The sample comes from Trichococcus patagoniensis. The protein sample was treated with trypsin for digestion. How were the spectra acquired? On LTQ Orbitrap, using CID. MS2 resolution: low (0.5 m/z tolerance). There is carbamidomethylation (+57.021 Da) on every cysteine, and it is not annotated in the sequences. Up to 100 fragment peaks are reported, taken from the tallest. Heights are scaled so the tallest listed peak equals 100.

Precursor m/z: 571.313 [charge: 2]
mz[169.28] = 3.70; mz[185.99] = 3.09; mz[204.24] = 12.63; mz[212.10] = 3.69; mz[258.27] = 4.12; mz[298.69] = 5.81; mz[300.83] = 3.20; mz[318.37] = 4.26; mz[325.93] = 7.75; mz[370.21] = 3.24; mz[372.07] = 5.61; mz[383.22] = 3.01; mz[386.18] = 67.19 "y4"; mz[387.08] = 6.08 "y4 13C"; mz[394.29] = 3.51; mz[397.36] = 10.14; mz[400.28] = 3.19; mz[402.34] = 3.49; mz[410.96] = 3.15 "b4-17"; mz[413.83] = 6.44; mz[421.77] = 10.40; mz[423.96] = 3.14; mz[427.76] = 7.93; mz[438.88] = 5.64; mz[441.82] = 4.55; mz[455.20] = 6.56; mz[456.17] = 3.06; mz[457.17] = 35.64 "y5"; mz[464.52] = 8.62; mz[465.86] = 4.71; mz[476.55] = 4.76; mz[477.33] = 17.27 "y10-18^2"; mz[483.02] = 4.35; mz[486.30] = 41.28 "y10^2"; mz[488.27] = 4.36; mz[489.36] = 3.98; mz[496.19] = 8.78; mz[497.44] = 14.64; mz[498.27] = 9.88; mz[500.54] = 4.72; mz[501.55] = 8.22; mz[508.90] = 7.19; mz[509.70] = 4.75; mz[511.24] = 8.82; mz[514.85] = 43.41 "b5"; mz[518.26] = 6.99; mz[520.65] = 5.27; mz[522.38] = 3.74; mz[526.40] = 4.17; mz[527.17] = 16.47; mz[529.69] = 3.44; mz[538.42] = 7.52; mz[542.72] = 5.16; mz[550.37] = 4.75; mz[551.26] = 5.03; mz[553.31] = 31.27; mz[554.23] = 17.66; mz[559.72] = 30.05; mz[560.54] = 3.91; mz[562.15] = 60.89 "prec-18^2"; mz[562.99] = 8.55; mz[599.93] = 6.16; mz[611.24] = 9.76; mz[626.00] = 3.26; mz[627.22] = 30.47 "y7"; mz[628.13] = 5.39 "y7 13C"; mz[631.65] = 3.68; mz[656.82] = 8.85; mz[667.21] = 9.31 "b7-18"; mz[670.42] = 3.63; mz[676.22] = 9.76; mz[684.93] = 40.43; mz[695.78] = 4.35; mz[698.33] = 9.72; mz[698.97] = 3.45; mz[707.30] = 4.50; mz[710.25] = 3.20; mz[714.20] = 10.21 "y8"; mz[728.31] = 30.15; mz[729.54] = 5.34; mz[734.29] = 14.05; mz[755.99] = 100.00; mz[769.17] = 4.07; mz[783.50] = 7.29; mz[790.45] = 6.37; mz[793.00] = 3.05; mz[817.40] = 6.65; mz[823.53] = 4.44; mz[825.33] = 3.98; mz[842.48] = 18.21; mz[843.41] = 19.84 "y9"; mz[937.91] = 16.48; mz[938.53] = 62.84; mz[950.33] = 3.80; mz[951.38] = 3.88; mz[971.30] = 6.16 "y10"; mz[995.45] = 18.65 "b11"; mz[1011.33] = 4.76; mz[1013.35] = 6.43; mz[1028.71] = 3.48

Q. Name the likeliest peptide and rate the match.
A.
  GIQESGIAPAAK | 0.90
  IGENPLKADGK | 0.05

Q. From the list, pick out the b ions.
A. b5 and b11.

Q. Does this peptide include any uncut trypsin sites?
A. None.

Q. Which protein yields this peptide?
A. beta-N-acetylhexosaminidase (C8U37_103102, A0A2T5IPG8), residues 178 to 189.

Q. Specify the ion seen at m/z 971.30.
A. m/z 971.30 is labelled y10, which refers to the last 10 residues (QESGIAPAAK), charge 1+.